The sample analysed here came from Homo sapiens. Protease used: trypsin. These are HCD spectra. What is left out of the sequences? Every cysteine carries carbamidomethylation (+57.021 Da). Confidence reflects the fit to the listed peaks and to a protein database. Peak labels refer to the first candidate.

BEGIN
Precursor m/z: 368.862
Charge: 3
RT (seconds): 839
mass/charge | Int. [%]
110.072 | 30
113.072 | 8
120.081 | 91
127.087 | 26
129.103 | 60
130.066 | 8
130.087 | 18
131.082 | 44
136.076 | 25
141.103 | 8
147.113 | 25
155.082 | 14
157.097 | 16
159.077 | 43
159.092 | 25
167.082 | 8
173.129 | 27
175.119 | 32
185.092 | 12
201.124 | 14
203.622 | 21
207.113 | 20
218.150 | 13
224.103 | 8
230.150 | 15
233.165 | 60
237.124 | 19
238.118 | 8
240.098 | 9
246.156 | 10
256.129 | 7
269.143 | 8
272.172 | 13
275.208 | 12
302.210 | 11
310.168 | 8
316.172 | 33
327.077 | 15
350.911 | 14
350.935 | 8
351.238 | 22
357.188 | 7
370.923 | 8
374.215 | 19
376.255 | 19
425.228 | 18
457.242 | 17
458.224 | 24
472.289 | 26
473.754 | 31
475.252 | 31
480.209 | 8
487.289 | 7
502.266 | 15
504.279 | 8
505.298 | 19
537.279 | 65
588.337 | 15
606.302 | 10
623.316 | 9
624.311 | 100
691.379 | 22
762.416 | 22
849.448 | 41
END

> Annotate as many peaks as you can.
147.11: y1 +K
275.21: y2 +K
376.26: y3 +T
505.30: y4 +E
691.38: y5 +W
762.42: y6 +A
849.45: y7 +S
425.23: y7(2+)
473.75: y8(2+) +P
316.17: y8(3+)
502.27: y9(2+) +G
159.08: b2 +TG
256.13: b3 +P
129.10: y1-18
130.09: y1-17
487.29: y4-18
238.12: b3-18
131.08: a2
159.09: imm. W

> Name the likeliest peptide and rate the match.
TGPSAWETKK (confidence 0.99)